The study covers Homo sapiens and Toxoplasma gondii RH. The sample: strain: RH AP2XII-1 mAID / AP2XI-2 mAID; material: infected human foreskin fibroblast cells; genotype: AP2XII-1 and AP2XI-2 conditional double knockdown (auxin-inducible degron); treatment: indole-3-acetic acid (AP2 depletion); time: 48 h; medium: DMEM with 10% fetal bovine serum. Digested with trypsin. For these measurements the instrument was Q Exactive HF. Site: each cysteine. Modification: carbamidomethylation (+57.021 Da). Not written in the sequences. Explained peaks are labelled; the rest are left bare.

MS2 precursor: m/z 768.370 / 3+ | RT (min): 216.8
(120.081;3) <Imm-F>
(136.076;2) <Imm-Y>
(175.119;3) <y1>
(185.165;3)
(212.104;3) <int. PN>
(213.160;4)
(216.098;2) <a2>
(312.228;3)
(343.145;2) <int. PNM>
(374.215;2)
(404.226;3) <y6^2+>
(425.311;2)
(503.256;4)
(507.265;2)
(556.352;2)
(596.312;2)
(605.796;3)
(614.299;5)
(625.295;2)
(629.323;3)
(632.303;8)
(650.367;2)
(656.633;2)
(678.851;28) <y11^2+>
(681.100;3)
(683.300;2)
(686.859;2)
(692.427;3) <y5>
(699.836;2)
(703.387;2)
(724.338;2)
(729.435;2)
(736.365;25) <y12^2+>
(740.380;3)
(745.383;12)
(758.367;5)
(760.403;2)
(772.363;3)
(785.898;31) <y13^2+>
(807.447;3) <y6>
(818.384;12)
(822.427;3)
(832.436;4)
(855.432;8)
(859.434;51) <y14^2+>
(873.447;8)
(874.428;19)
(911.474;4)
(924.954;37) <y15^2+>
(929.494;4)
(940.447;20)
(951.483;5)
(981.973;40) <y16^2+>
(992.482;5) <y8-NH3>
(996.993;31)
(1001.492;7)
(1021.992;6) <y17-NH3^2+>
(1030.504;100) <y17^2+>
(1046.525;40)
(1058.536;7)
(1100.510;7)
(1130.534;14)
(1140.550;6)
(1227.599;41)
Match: NEPNMFVDTVFSDDRYVVR (0.90)
Modifications: none | Calculated monoisotopic mass: 2302.0688 Da | Cleavages seen: 10 of 18 | Protein: CRAL-TRIO domain-containing protein C3H8.02 (BN1205_060220, B9PVW9) | Organism: Toxoplasma gondii